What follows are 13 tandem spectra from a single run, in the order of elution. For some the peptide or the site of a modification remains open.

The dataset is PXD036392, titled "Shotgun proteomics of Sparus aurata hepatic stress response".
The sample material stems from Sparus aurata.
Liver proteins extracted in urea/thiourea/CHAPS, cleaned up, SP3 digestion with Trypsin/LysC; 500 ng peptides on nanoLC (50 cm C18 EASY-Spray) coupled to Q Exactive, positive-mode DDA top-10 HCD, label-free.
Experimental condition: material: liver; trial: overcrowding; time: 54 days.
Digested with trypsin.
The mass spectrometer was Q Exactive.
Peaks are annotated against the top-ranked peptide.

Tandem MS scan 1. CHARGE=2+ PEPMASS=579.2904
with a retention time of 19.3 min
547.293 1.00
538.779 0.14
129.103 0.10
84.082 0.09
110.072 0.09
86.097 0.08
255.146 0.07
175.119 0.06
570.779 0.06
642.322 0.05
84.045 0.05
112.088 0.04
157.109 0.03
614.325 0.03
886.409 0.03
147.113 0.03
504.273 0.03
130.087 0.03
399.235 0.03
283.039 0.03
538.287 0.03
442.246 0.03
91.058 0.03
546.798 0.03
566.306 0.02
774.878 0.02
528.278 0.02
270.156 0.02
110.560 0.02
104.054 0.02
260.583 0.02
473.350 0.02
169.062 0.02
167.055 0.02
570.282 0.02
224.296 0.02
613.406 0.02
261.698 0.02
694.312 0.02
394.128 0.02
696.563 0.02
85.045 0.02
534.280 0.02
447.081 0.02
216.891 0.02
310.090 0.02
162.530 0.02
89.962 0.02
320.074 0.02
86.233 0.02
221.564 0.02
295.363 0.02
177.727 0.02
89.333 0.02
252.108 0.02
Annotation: immonium E-H2O (84.045), immonium L/I (86.097), immonium M (104.054), immonium R-NH3 (112.088), y1-H2O (157.109), y1 (175.119), y2-NH3 (255.146), b3 (399.235), b4 (528.278), prec-CH4SO++ (547.293), y5-CH4SO (566.306), prec-H2O++ (570.282), prec-NH3++ (570.779), a5 (614.325), b5 (642.322), b7 (886.409)
Suggested sequence: RLEENPM[+15.9949]PR
Probability correct: 99%
PTMs: oxidation on M7 | Intensity explained: 58% | Protein match: Peptidase M20 domain containing 1, tandem duplicate 2 (pm20d1.2, A0A671V7J0) | Residues whose order the peaks leave open: R1-E3, P6-M7

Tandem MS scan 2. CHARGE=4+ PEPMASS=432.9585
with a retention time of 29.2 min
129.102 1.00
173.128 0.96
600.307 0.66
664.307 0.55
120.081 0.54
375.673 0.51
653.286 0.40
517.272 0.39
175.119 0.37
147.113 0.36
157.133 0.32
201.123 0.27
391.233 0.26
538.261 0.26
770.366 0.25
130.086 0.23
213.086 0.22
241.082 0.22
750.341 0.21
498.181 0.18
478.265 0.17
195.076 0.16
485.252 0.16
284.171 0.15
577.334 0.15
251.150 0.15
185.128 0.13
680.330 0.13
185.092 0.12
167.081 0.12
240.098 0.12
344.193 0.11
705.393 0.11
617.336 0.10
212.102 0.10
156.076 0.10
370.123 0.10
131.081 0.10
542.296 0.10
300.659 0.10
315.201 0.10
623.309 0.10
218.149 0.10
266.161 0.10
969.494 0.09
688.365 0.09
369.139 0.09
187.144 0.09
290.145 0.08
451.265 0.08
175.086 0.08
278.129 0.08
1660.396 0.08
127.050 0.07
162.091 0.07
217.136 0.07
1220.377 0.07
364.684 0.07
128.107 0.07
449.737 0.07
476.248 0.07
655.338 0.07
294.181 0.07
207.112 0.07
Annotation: y1-H2O (129.102), y1-NH3 (130.086), y1 (147.113), b2-H2O (240.098), b2-NH3 (241.082), y2-H2O (266.161), y2 (284.171), b3-H2O (369.139), b3-NH3 (370.123), y7++ (449.737), y8-H2O++ (476.248), y8++ (485.252), b4-H2O (498.181), y5 (655.338), y6 (770.366), y8 (969.494)
Suggested sequence: QEEEMLAKDEELHK
Probability correct: 90%
PTMs: none | Intensity explained: 26% | Protein match: Myosin-9 (MYH9, A0A671YF00) | Residues whose order the peaks leave open: Q1-L6, E10-L12

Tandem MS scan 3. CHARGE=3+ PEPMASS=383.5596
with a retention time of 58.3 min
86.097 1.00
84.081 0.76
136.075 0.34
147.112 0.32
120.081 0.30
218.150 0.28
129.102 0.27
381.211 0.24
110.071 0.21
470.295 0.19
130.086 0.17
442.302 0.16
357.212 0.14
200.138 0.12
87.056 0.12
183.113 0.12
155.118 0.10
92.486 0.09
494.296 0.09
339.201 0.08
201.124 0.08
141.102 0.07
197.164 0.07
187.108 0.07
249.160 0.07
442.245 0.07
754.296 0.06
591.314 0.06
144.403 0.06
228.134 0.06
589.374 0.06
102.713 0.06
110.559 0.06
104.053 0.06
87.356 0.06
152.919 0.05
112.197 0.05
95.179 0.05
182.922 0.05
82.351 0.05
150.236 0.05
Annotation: immonium K-NH3 (84.081), immonium L/I (86.097), immonium N (87.056), y1-H2O (129.102), y1-NH3 (130.086), immonium Y (136.075), y1 (147.112), y2-H2O (200.138), y2-NH3 (201.124), y2 (218.150), internal-NI (228.134), b3-H2O (339.201), b3 (357.212), y3 (381.211), a4 (442.302), b4 (470.295), y4 (494.296), y5-NH3 (591.314)
Suggested sequence: KIDLANIYAK
Probability correct: 65%
Other contenders: KIDLANLYAK - 35%
The sequence fits with Ile and with Leu.

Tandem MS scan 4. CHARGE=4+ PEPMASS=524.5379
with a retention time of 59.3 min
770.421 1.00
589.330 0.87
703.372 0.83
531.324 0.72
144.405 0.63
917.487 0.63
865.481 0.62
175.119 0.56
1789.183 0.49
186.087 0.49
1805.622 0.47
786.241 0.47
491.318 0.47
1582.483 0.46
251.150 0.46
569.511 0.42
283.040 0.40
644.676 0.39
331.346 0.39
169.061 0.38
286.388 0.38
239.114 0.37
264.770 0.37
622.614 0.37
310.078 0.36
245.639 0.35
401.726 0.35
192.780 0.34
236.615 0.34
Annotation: y7++ (401.726), y4 (531.324), y6 (703.372), b7 (770.421)
Suggested sequence: YVIHTVGPIAQGGVGDVERK
Probability correct: 60%

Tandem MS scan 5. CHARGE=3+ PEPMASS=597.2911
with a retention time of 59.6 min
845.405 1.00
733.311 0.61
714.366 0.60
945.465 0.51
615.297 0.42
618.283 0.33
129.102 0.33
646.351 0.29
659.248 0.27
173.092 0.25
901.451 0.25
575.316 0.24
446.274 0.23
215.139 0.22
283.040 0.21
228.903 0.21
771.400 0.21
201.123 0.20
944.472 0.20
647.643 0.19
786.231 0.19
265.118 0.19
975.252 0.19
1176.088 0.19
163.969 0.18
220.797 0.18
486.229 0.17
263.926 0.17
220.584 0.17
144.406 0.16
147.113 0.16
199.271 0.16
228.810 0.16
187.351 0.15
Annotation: y1-H2O (129.102), y1 (147.113), y4-NH3 (486.229), b5 (615.297), y5 (618.283), b6 (714.366), y6 (733.311), b7 (845.405), b8 (944.472), y8 (945.465)
Suggested sequence: KIEEDVMVLDDQNNK
Probability correct: 99%
PTMs: none | Intensity explained: 47% | Protein match: Myosin-9 (MYH9, A0A671YF00) | Residues whose order the peaks leave open: K1-D5, D11-N14

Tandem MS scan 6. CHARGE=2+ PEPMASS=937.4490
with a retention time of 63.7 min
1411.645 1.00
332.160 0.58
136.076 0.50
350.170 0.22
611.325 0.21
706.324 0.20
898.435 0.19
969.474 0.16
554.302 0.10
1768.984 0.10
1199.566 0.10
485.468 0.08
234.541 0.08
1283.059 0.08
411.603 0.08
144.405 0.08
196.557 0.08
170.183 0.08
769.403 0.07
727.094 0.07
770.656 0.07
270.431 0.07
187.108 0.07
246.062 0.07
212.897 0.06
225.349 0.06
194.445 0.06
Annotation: immonium Y (136.076), b2 (187.108), b3-H2O (332.160), b3 (350.170), y6 (554.302), y7 (611.325), y15++ (706.324), y10 (898.435), y11 (969.474), y13 (1199.566), y15 (1411.645)
Suggested sequence: VSYIPDETASAEGPPAGGR
Probability correct: 90%
PTMs: none | Intensity explained: 73% | Protein match: Insulin-like growth factor 2 mRNA binding protein 3 (IGF2BP3, A0A671XXG4) | Residues whose order the peaks leave open: V1-S2, P5-D6, E7-T8, S10-E12, P14-R19

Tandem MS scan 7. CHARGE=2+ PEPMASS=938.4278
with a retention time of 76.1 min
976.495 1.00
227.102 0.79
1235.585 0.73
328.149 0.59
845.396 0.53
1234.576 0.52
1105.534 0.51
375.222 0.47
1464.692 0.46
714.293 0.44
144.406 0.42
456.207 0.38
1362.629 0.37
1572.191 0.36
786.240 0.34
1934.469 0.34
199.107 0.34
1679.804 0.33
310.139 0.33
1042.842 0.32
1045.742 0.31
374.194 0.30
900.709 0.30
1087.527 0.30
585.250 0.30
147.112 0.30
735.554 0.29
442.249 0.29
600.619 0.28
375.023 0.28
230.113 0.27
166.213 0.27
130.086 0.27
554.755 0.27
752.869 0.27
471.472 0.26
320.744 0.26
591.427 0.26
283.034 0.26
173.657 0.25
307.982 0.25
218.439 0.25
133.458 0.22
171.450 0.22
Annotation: y1-NH3 (130.086), y1 (147.112), internal-PET-H2O (310.139), internal-PET (328.149), y3 (375.222), internal-PETQ (456.207), internal-PETQE (585.250), internal-PETQEE (714.293), y14++ (845.396), y8 (976.495), y9-H2O (1087.527), y9 (1105.534), y10 (1234.576), y10 isotope (1235.585), y11 (1362.629)
Suggested sequence: DAPETQEEPEEFVVEK
Probability correct: 90%
PTMs: none | Intensity explained: 44% | Protein match: Chromobox homolog 3a (HP1 gamma homolog, Drosophila) (CBX3, A0A671Y598) | Residues whose order the peaks leave open: D1-A2, P3-T5, P9-V13, V14-E15

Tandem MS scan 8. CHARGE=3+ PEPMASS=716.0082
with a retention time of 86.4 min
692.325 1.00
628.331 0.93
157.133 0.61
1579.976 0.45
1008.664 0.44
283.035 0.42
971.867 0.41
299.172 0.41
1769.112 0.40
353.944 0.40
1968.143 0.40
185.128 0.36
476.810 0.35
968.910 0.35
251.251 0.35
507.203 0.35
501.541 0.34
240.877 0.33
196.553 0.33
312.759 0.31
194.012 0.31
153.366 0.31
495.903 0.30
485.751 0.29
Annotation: a2 (157.133), b2 (185.128), b3 (299.172), y6-CH4SO (628.331), y6 (692.325)
Suggested sequence: AINISQQSTSYGGFPVDSM[+15.9949]K
Probability correct: 60%

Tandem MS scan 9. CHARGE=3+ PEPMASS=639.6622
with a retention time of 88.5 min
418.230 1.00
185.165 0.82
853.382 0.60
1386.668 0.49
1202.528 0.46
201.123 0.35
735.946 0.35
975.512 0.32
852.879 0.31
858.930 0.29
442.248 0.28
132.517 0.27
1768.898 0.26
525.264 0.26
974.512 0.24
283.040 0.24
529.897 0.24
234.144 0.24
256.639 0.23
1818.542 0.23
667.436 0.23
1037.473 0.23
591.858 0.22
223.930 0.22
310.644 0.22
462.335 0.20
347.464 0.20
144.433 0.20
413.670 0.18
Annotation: b2 (201.123), y2 (234.144), y4 (418.230), y15++ (858.930), y8 (974.512)
Suggested sequence: ISSDVDVNLVWRDPSSK
Probability correct: 90%
PTMs: none | Intensity explained: 23% | Protein match: Microsomal triglyceride transfer protein (MTTP, A0A671WSL7) | Residues whose order the peaks leave open: I1-S2, S3-L9, V10-D13, P14-S15, S16-K17

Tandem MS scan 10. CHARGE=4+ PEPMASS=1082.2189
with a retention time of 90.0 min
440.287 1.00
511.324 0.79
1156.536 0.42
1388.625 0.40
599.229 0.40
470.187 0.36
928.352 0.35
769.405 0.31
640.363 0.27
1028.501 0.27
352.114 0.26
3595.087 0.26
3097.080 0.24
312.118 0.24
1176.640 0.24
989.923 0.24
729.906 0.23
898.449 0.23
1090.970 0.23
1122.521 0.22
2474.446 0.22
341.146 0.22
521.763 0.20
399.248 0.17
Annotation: b3-H2O (312.118), internal-EPN (341.146), y4 (440.287), internal-EPNE (470.187), y5 (511.324), internal-PNEEE (599.229), y6 (640.363), y7 (769.405), y8 (898.449), b8 (928.352), y10 (1156.536), y12 (1388.625)
Suggested sequence: EAEPNEEEPGGGDRGPEVQATTEETAQETMEEEEEAPVPK
Probability correct: 60%

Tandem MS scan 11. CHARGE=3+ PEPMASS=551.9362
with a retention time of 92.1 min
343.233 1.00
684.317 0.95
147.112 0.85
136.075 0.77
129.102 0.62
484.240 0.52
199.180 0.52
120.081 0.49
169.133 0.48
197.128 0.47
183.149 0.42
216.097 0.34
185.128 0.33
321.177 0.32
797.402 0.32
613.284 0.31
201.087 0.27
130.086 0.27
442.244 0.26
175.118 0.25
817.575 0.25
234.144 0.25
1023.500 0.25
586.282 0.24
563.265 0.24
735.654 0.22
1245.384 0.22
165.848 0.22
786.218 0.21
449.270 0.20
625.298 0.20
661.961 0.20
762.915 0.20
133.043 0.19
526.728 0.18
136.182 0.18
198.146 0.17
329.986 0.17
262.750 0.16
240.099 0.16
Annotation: y1-H2O (129.102), y1-NH3 (130.086), immonium Y (136.075), y1 (147.112), b2 (216.097), y2 (234.144), y3 (321.177), y4 (484.240), b5 (586.282), y5 (613.284), y6 (684.317), y7 (797.402), b10-H2O (1023.500)
Suggested sequence: SQEQLAAELAEYSSK
Probability correct: 99%
PTMs: none | Intensity explained: 43% | Protein match: Ezrin a (EZR, A0A671WU50) | Residues whose order the peaks leave open: S1-Q2, E3-L5, A6-E8

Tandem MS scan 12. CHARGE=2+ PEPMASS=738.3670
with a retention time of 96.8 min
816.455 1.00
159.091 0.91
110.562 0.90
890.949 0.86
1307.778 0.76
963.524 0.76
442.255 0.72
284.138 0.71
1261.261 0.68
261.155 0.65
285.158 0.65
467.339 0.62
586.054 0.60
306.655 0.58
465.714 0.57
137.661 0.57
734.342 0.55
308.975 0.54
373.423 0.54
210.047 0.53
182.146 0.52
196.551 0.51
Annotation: immonium W (159.091), y2 (261.155), y7 (816.455), y8 (963.524)
Suggested sequence: GDGPWFQVNTLNK
Probability correct: 90%
PTMs: none | Intensity explained: 23% | Protein match: NADH dehydrogenase [ubiquinone] 1 beta subcomplex subunit 5, mitochondrial (NDUFB5, A0A0F6MWZ4) | Residues whose order the peaks leave open: G1-W5, Q7-L11, N12-K13

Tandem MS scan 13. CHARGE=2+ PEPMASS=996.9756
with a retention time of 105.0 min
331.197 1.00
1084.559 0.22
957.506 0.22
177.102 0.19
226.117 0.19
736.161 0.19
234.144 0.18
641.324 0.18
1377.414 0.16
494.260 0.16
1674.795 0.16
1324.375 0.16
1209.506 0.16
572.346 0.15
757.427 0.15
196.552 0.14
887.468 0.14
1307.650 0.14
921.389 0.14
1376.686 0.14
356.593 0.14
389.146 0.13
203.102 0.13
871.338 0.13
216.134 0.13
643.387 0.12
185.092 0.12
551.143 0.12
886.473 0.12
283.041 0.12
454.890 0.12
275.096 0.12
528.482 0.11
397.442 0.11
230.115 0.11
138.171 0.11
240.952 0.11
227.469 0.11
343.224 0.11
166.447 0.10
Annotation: a2 (177.102), y2-H2O (216.134), y2 (234.144), y3 (331.197), y4 (494.260), y5 (641.324), y9 (1084.559), y14 (1674.795)
Suggested sequence: GFNPSDYQTTQIFYPSK
Probability correct: 90%
PTMs: none | Intensity explained: 34% | Protein match: Prolyl endopeptidase (PREP, A0A671WEK2) | Residues whose order the peaks leave open: G1-N3, P4-Q8, T9-I12, S16-K17